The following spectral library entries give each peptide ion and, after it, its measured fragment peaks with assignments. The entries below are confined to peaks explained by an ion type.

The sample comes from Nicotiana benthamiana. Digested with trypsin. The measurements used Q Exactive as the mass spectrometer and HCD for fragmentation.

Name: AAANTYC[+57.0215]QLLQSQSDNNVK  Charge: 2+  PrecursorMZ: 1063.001
246.181	142	y2
287.136	131	int ANT
360.222	110	y3
411.201	113	b5-H2O
412.181	82	b5-NH3
474.267	148	y4
574.266	228	b6-H2O
676.331	346	y6
735.280	159	b7-NH3
804.388	150	y7
874.380	122	y8-NH3
891.413	999	y8
976.431	157	b9-NH3
993.443	155	b9
1001.459	140	y9-H2O
1002.455	332	y9-NH3
1019.471	817	y9
1132.558	768	y10
1245.639	328	y11
1356.670	182	y12-NH3
1373.693	288	y12
1533.732	593	y13
1696.803	319	y14
Est. probability: 0.99

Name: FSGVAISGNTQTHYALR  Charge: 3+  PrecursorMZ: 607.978
175.119	868	y1
207.112	540	a2
226.118	760	int SGV-H2O
228.133	999	int GVA
235.106	411	b2
244.128	401	int SGV
258.145	350	int ISG
274.120	903	b3-H2O
288.203	260	y2
292.128	243	b3
341.218	301	int GVAI
359.240	228	y3
522.303	448	y4
580.790	331	y10++
624.307	883	y11++
659.357	334	y5
680.851	460	y12++
716.370	815	y13++
760.397	685	y6
888.469	388	y7
989.505	383	y8
1160.581	289	y10
1247.598	802	y11
Est. probability: 0.99

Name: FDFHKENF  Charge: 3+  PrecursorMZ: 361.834
166.086	436	y1
235.107	999	a2
263.102	178	b2
328.662	57	y5-H2O++
337.666	334	y5++
393.681	87	b6-H2O++
400.160	268	int DFH
402.689	62	b6++
411.200	136	y6++
460.205	87	y7-NH3++
468.713	207	y7++
509.243	95	int HKEN
520.236	61	y4-NH3
528.256	130	int DFHK
537.267	168	y4
542.274	57	int FHKE
656.319	90	y5-H2O
657.298	332	y5-NH3
674.324	278	y5
804.364	56	b6
Est. probability: 0.99

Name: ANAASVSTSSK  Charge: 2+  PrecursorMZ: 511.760
158.093	158	a2
169.061	253	b2-NH3
186.088	999	b2
257.124	489	b3
422.225	182	y4
509.255	363	y5
608.329	254	y6
695.350	803	y7
766.401	516	y8
837.425	748	y9
Est. probability: 0.99

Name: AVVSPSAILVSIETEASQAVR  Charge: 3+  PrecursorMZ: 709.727
171.112	652	b2
173.128	215	int SI-CO
175.119	411	y1
187.108	132	int VS
201.086	84	int EA
201.123	121	int SI
215.140	84	int IE-CO
243.133	181	int IE
256.129	110	int PSA
270.181	245	b3
274.187	201	y2
345.224	143	y3
357.212	137	b4
369.215	202	int PSAI
456.248	117	y4-NH3
473.282	251	y4
482.296	188	int PSAIL
560.320	403	y5
612.331	108	b7
631.355	560	y6
725.420	179	b8
760.397	369	y7
838.507	231	b9
861.442	934	y8
990.484	999	y9
1006.581	127	b11-H2O
1103.573	145	y10
1172.574	120	y11-H2O
1190.599	744	y11
1289.665	285	y12
1402.762	148	y13
Est. probability: 0.99

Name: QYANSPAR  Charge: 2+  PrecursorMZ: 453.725
175.119	270	y1
264.134	313	a2
274.119	145	b2-H2O
275.103	141	b2-NH3
343.210	352	y3
430.237	510	y4
444.719	742	precursor-H2O++
527.254	261	y5-NH3
544.285	469	y5
598.298	230	y6-NH3
615.324	999	y6
778.385	125	y7
Est. probability: 0.99